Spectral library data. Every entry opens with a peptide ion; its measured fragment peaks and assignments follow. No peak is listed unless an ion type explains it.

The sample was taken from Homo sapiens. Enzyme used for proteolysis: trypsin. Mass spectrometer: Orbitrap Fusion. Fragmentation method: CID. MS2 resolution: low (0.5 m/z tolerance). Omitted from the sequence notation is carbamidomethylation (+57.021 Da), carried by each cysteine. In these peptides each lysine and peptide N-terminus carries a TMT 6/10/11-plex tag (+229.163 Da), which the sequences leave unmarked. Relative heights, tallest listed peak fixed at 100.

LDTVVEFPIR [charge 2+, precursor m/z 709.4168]
458.21 46 b2
532.28 100 y4
630.40 19 a4
658.35 19 b4
700.38 36 parent-H2O++
757.51 25 b5
886.45 83 b6
960.54 49 y8
1033.59 26 b7
1075.57 20 y9
P(correct): 99%

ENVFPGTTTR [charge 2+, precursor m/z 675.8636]
331.21 11 a1
359.15 17 b1
473.10 19 b2
544.24 20 a3
572.20 49 b3
615.28 11 y6-NH3
632.31 47 y6
666.94 66 parent-H2O++
719.36 100 b4
779.35 36 y7
878.39 16 y8
974.43 14 b7
992.46 41 y9
993.34 7 y9 isotope
1075.50 7 b8
1158.48 7 b9-H2O
1176.62 8 b9
P(correct): 99%

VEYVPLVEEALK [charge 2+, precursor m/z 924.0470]
376.23 17 y1
458.24 13 b2
489.38 7 y2
621.27 33 b3
689.49 9 y4
692.29 8 a4
720.34 54 b4
818.42 9 y5
902.41 12 a6
914.98 9 parent-H2O++
1029.52 7 b7
1127.65 100 y8
1128.69 7 y8 isotope
1158.54 8 b8
1226.61 7 y9
1389.75 11 y10
1471.69 12 b11
1518.83 14 y11
P(correct): 99%

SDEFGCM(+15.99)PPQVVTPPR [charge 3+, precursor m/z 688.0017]
369.14 65 y3
370.11 7 y3 isotope
470.22 55 y4
471.21 9 y4 isotope
495.86 100 y9++
536.68 15 b7++
569.26 36 y5
668.20 12 y6
697.90 7 b10++
708.29 10 b4
747.32 78 b11++ or b5-H2O
765.27 8 b5
796.88 85 b12++
847.43 76 b13++
893.44 12 y8
925.32 15 b6
990.54 51 y9
991.52 10 y9 isotope
1072.35 70 b7
1073.40 17 b7 isotope
P(correct): 99%